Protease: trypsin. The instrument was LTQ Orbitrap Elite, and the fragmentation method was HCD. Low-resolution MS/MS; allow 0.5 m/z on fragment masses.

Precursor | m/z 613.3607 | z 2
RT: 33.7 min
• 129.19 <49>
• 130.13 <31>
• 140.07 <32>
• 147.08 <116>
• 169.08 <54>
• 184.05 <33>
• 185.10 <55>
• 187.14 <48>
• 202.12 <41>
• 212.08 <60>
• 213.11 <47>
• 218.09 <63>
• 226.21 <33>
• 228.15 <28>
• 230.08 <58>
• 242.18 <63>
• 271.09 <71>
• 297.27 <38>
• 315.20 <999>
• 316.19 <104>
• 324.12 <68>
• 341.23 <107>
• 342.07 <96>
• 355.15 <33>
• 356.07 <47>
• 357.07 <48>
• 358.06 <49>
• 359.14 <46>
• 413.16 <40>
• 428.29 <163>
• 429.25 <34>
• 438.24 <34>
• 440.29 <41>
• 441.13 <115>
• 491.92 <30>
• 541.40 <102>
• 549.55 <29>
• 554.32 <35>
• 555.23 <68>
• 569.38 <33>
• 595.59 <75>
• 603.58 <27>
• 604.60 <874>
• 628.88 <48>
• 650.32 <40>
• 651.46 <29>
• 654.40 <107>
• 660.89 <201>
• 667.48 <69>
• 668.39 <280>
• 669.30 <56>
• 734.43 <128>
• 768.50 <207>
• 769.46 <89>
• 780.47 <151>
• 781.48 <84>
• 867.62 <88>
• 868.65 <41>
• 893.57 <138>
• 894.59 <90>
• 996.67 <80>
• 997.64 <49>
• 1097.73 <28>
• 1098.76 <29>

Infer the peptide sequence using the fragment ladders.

Precursor m/z 613.3607 at 2+ works out to 1224.707 Da neutral mass.

In the y series, reading runs from the C-terminus and begins at water plus a proton (19.018):
y1 147.08: +128.06 = K/Q
y2 218.09: +71.01 = A
y3 315.20: +97.11 = P
y4 428.29: +113.09 = L/I
y5 541.40: +113.11 = L/I
y6 654.40: +113.00 = L/I
y7 768.50: +114.10 = N
y8 867.62: +99.12 = V
y9 996.67: +129.05 = E
y10 1097.73: +101.06 = T
Final y -> MH+: 127.98 = K/Q

b ladder as read from the N-terminus, with a proton (1.007) as the base:
b2 230.08: +229.07 = a gap consistent with D + N, or K/Q + T
b3 359.14: +129.06 = E

For the matched peptide, QTEVNLLIPAK, the calculated mass is 1224.708 Da. The masses do not tell L from I or K from Q, so that choice is not read from the ladders.

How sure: 99%
Peaks accounted for: 129.19 is y1-18 | 147.08 is y1 | 202.12 is a2 | 212.08 is b2-18 | 218.09 is y2 | 230.08 is b2 | 297.27 is y3-18 | 315.20 is y3 | 341.23 is b3-18 | 359.14 is b3 | 428.29 is y4 | 429.25 is y4 13C | 440.29 is b4-18 | 441.13 is b4-17 | 541.40 is y5 | 554.32 is b5-18 | 555.23 is b5-17 | 604.60 is precursor-18^2 | 654.40 is y6 | 667.48 is b6-18 | 668.39 is b6-17 | 669.30 is b6-17 13C | 768.50 is y7 | 769.46 is y7 13C | 780.47 is b7-18 | 781.48 is b7-18 13C | 867.62 is y8 | 868.65 is y8 13C | 893.57 is b8-18 | 894.59 is b8-18 13C | 996.67 is y9 | 997.64 is y9 13C | 1097.73 is y10